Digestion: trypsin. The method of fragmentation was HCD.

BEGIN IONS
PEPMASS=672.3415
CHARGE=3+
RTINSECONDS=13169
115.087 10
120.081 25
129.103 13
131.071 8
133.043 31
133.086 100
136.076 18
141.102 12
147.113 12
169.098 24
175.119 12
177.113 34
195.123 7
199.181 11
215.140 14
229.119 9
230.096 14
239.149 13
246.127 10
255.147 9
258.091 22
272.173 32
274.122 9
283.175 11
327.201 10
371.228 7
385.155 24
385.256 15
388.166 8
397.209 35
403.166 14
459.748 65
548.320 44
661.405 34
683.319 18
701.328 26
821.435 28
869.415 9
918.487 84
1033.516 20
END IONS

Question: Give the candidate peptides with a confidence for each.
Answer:
#1 ELC[Carbamidomethyl]INAPAIDPC[Carbamidomethyl]LYIPR (99%)

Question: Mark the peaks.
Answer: 175.119 y1 | 272.173 y2 | 385.256 y3 | 548.320 y4 | 661.405 y5 | 821.435 y6 | 918.487 y7 | 459.748 y7++ | 1033.516 y8 | 403.166 b3 | 701.328 b6 | 869.415 b8 | 255.147 y2-NH3 | 385.155 b3-H2O | 683.319 b6-H2O | 215.140 a2 | 141.102 internal AP-CO | 169.098 internal AP | 229.119 internal ID | 230.096 internal PC[Carbamidomethyl]-CO | 246.127 internal LC[Carbamidomethyl]-CO | 258.091 internal PC[Carbamidomethyl] | 274.122 internal LC[Carbamidomethyl] | 388.166 internal C[Carbamidomethyl]IN | 397.209 internal PAID | 133.043 immonium C(cam) | 136.076 immonium Y

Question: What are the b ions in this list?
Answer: b3, b6 and b8.

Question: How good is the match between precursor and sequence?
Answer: Expected m/z 672.3411; deviation +0.5 ppm.